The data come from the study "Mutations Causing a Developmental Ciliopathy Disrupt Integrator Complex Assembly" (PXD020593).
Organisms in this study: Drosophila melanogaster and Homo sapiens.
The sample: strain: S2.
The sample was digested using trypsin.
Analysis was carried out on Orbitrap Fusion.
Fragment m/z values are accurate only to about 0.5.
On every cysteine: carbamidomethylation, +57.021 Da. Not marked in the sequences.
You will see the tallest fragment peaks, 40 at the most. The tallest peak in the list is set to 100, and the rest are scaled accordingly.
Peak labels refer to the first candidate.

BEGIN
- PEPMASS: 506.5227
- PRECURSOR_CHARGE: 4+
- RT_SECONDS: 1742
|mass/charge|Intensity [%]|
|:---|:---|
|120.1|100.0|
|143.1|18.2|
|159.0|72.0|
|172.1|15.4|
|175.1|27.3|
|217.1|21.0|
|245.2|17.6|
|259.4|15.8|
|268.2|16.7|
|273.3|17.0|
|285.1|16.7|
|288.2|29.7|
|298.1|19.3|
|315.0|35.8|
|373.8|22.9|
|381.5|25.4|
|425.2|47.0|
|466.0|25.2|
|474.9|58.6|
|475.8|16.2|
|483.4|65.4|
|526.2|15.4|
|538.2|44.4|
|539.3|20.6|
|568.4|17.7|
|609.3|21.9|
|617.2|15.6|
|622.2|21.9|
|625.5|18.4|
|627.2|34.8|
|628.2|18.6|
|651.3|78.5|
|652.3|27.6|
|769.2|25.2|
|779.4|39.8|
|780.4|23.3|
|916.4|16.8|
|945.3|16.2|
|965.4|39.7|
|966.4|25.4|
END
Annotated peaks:
y1 +R: 175.1
y2 +I: 288.2
y3 +H: 425.2
y4 +L: 538.2
y5 +L: 651.3
y6 +Q: 779.4
y7 +W: 965.4
y7 2+: 483.4
y9 2+ +GI: 568.4
y10 2+ +N: 625.5
b4: 526.2
b5 +T: 627.2
b8 +FNG: 945.3
b5-H2O: 609.3
b15-NH3 2+ or b15-H2O 2+: 916.4
Imm-F: 120.1
Imm-W: 159.0
y4 isotope: 539.3
b5 isotope: 628.2
y5 isotope: 652.3
y6 isotope: 780.4
y7 isotope: 966.4
Sequence: M(ox)LHQTFNGIWQLLHIR [98%]
Mods: oxidation on M1; Calculated monoisotopic mass: 2022.0622 Da; Intensity explained: 66%; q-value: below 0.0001; Protein: Integrator complex subunit 3 (IntS3, Q7PLS8); Organism: Drosophila melanogaster; Neutral mass: 2022.062 Da